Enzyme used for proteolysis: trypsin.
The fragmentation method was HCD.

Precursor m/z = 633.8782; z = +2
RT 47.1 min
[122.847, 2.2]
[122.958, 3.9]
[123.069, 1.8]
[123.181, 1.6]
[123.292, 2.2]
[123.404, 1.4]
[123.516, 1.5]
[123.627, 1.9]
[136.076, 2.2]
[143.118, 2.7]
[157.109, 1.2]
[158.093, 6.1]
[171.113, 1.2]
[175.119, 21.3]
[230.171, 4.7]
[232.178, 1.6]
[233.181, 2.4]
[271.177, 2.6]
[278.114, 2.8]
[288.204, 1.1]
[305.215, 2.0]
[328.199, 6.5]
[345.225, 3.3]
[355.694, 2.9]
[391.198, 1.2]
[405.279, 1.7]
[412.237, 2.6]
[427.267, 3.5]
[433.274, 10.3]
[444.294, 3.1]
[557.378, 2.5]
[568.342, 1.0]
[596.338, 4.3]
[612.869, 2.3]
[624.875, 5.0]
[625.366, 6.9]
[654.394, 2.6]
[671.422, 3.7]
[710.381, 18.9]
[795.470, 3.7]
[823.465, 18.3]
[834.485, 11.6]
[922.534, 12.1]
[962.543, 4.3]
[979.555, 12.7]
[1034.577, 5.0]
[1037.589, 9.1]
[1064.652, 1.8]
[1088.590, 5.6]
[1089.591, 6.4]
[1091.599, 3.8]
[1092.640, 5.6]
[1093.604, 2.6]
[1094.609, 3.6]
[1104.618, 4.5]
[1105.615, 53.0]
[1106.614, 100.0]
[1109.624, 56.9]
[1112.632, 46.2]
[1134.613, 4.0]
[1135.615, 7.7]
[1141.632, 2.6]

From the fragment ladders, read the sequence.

Since the precursor at m/z 633.8782 has charge 2+, its neutral mass is 1265.742 Da.

The y ladder begins at 19.018 (water plus a proton) and is read from the C-terminus:
y1 175.119: +156.101 = R
y2 288.204: +113.085 = L/I
y3 345.225: +57.021 = G
y4 444.294: +99.069 = V
y5 557.378: +113.084 = L/I
y6 671.422: +114.044 = N
y7 834.485: +163.063 = Y
Step from the final y ion to the whole peptide (MH+): 432.26 = Q with the terminal +304.21

Series: b; read from: N-terminus; start: a proton (1.007):
b1 433.274: +432.267 = Q with the terminal +304.21
b2 596.338: +163.064 = Y
b3 710.381: +114.043 = N
b4 823.465: +113.084 = L/I
b5 922.534: +99.069 = V
b6 979.555: +57.021 = G
b7 1092.640: +113.085 = L/I
Delta (MH+ - H2O - last b): 156.10 = R

The peptide assignment is [+304.2071]-QYNIVGLR, for which the calculated mass is 1265.742 Da. Caveat: nothing in these steps tells L from I.

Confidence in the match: 99%
Peak identities: 175.119 is y1; 710.381 is b3; 823.465 is b4; 979.555 is b6; 922.534 is b5; 834.485 is y7; 433.274 is b1; 625.366 is precursor-NH3++; 328.199 is y3-NH3; 158.093 is y1-NH3; 1092.640 is b7; 624.875 is precursor-H2O++; 596.338 is b2; 671.422 is y6; 795.470 is a4; 427.267 is y4-NH3; 345.225 is y3; 444.294 is y4; 654.394 is y6-NH3; 271.177 is y2-NH3; 557.378 is y5; 136.076 is Y immonium; 305.215 is whole tag; 1064.652 is a7; 405.279 is a1; 157.109 is y1-H2O; 391.198 is int YNI; 288.204 is y2; 568.342 is a2